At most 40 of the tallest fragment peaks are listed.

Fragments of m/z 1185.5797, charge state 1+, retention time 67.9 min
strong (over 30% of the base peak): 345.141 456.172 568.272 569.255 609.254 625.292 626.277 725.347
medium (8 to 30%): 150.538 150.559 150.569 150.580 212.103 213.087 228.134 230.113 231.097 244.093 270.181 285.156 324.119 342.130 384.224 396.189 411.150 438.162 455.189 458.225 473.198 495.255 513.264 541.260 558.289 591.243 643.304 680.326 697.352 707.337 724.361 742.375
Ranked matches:
  QTENLGVVYY, probability 99%
PTMs: none
Calculated mass: 1184.5714 Da
Error: +0.9 ppm
Matched intensity: 57%
Backbone bonds with an ion: 5 of 9
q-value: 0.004
Species: Homo sapiens
Residues the ladder does not order: Q1-T2, E3-N4, L5-G6
Peak annotations:
* 345.14 = y2 +YY
* 230.11 = b2 +QT
* 473.20 = b4 +EN
* 643.30 = b6 +LG
* 742.38 = b7 +V
* 568.27 = b5-H2O
* 569.26 = b5-NH3
* 625.29 = b6-H2O
* 626.28 = b6-NH3
* 724.36 = b7-H2O
* 725.35 = b7-NH3
* 213.09 = TE-H2O internal
* 228.13 = NL internal
* 231.10 = TE internal
* 244.09 = EN internal
* 270.18 = LGV internal
* 285.16 = NLG internal
* 384.22 = NLGV internal
* 458.23 = TENL internal

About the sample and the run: Species of origin: Homo sapiens. The sample: extract: HLA-I bound peptides (immunoprecipitation). No protease step here; the peptides were measured undigested. Spectra were recorded on Orbitrap Fusion Lumos using HCD fragmentation.